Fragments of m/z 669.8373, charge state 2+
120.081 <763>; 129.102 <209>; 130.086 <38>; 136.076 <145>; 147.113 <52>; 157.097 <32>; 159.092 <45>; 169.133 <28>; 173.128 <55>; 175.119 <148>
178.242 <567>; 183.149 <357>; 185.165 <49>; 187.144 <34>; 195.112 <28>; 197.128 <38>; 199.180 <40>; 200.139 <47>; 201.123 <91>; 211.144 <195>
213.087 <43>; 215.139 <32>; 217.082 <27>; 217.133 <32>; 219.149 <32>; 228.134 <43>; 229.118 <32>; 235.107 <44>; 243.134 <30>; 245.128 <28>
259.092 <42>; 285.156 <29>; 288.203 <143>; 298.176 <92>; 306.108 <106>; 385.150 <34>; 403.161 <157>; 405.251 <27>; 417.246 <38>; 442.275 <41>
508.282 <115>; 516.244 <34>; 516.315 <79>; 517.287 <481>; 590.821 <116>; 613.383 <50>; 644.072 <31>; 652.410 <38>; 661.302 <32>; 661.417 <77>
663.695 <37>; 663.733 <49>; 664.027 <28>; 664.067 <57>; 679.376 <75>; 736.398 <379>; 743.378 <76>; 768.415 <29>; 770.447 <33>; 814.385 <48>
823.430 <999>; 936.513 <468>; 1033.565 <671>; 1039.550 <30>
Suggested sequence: [Carbamyl]-DFPLSGYVELR, moderate
Observed mass: 1337.660 Da
Fragment annotation:
120.081 <763> (imm. F); 129.102 <209> (unassigned); 130.086 <38> (unassigned); 136.076 <145> (imm. Y); 147.113 <52> (unassigned); 157.097 <32> (unassigned); 159.092 <45> (unassigned); 169.133 <28> (unassigned); 173.128 <55> (int. LS-28); 175.119 <148> (y1)
178.242 <567> (unassigned); 183.149 <357> (int. PL-28); 185.165 <49> (unassigned); 187.144 <34> (unassigned); 195.112 <28> (unassigned); 197.128 <38> (unassigned); 199.180 <40> (unassigned); 200.139 <47> (unassigned); 201.123 <91> (int. LS); 211.144 <195> (int. PL)
213.087 <43> (unassigned); 215.139 <32> (int. EL-28); 217.082 <27> (unassigned); 217.133 <32> (int. FP-28); 219.149 <32> (unassigned); 228.134 <43> (unassigned); 229.118 <32> (int. VE); 235.107 <44> (unassigned); 243.134 <30> (int. EL); 245.128 <28> (int. FP)
259.092 <42> (unassigned); 285.156 <29> (unassigned); 288.203 <143> (y2); 298.176 <92> (int. PLS); 306.108 <106> (b2); 385.150 <34> (b3-18); 403.161 <157> (b3); 405.251 <27> (unassigned); 417.246 <38> (y3); 442.275 <41> (unassigned)
508.282 <115> (y9-18^2); 516.244 <34> (b4); 516.315 <79> (y4); 517.287 <481> (y9^2); 590.821 <116> (y10^2); 613.383 <50> (unassigned); 644.072 <31> (unassigned); 652.410 <38> (unassigned); 661.302 <32> (unassigned); 661.417 <77> (unassigned)
663.695 <37> (unassigned); 663.733 <49> (unassigned); 664.027 <28> (unassigned); 664.067 <57> (unassigned); 679.376 <75> (y5); 736.398 <379> (y6); 743.378 <76> (unassigned); 768.415 <29> (unassigned); 770.447 <33> (unassigned); 814.385 <48> (unassigned)
823.430 <999> (y7); 936.513 <468> (y8); 1033.565 <671> (y9); 1039.550 <30> (unassigned)

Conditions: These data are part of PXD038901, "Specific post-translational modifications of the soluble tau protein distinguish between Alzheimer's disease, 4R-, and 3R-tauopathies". Source species: Homo sapiens. Recorded for this sample: material: post mortem brain cortex. The peptides come from proteins digested with trypsin. Data were collected with HCD fragmentation on Orbitrap Fusion Lumos.